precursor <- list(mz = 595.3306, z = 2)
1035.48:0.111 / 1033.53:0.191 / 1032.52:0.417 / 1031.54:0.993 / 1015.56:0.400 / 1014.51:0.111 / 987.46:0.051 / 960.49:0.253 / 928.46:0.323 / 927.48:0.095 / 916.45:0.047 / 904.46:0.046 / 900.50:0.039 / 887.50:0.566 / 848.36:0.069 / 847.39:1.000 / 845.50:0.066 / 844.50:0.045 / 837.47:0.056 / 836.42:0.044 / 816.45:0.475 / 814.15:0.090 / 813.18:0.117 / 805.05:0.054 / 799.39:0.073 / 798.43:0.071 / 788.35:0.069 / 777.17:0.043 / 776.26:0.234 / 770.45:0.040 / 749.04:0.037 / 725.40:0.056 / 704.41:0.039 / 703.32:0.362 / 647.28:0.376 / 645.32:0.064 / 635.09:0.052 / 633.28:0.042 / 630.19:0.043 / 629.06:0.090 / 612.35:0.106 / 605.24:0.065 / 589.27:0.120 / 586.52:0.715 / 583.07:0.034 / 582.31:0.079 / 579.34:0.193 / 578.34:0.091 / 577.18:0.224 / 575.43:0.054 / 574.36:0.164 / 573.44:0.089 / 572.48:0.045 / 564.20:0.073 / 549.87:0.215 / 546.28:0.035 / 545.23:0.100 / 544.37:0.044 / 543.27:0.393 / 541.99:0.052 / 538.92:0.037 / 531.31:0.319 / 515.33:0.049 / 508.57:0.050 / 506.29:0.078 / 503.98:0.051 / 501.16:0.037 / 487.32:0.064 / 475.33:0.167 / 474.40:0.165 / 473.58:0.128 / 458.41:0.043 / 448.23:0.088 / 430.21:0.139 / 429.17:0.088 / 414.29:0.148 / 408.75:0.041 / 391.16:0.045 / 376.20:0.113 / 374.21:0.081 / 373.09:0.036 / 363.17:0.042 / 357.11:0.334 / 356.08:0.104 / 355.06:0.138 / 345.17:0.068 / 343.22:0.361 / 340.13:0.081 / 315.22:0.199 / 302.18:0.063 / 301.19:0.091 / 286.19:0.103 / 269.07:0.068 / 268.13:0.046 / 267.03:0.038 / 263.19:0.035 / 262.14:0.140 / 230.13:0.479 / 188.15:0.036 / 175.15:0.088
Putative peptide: [TMT6plex]-IAEC[Carbamidomethyl]IAQR
Estimated confidence: 99%
Modified residues: a TMT 6/10/11-plex tag on the N-terminus and carbamidomethylation on C4 | Molecular formula: C47[13C]4H89N14[15N]O15S | Mass error: -1.8 ppm | Matched intensity: 42% | Protein: ATPase H+ transporting V0 subunit D1 (Atp6v0d1, F7FFW7) | Protein's organism: Rattus norvegicus | Stretches of unproven order: none
Peak labels: 175.15 -> y1, 286.19 -> y2-NH3, 315.22 -> a1, 343.22 -> b1, 357.11 -> y3-NH3, 374.21 -> y3, 414.29 -> b2, 487.32 -> y4, 515.33 -> a3, 543.27 -> b3, 544.37 -> b3 isotope, 586.52 -> prec-H2O^2, 647.28 -> y5, 703.32 -> b4, 704.41 -> b4 isotope, 776.26 -> y6, 777.17 -> y6 isotope, 798.43 -> b5-H2O, 816.45 -> b5, 847.39 -> y7, 848.36 -> y7 isotope, 887.50 -> b6, 1015.56 -> b7

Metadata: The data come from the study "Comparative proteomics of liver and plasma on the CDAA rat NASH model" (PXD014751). The sample under study is from Rattus norvegicus. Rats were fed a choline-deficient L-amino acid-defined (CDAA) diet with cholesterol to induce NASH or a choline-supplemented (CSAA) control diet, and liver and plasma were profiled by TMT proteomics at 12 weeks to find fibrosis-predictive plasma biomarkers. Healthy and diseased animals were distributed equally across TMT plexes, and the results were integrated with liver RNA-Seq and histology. Experimental condition: strain: Han Wistar (RjHan:WI); time: 12 weeks on diet; diet: CDAA and CSAA animals mixed in one TMT plex. The digestion used trypsin. Precursors were fragmented using CID; instrument: Orbitrap Fusion Lumos. Fragment masses are of low resolution, good to about 0.5 m/z.